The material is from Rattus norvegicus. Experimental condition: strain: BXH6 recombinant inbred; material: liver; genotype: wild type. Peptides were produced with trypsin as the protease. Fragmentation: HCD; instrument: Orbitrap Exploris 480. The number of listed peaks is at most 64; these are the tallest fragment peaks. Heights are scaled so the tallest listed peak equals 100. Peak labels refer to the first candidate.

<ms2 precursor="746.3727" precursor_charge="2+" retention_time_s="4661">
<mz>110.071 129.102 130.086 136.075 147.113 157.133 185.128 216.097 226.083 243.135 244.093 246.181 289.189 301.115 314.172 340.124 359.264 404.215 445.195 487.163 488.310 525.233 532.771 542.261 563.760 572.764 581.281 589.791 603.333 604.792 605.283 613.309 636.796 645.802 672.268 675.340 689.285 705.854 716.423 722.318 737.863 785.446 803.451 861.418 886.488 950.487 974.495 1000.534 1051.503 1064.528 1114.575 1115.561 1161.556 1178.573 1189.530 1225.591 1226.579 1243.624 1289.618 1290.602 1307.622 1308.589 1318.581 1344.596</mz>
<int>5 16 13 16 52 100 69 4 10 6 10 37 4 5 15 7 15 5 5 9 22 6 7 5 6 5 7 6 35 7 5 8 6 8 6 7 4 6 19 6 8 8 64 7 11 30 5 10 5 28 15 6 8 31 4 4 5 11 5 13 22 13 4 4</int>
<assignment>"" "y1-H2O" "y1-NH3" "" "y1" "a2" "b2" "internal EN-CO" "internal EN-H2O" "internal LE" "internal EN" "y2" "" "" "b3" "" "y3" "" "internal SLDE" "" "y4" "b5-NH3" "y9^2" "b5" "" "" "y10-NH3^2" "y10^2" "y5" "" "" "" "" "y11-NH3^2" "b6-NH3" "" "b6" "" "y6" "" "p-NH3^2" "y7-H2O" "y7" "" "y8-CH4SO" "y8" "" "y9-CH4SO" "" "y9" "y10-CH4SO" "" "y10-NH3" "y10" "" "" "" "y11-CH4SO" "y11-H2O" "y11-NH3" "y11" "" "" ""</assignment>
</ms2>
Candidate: ALENNM[Oxidation]SLDEIVK
Estimated probability: 99%
Mods: oxidation on M6; Formula: C62H106N16O24S; Calculated monoisotopic mass: 1490.7287 Da; Mass error: +1.5 ppm; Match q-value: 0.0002; Measured neutral mass: 1490.731 Da; Order not fixed by the main ion series: A1-L2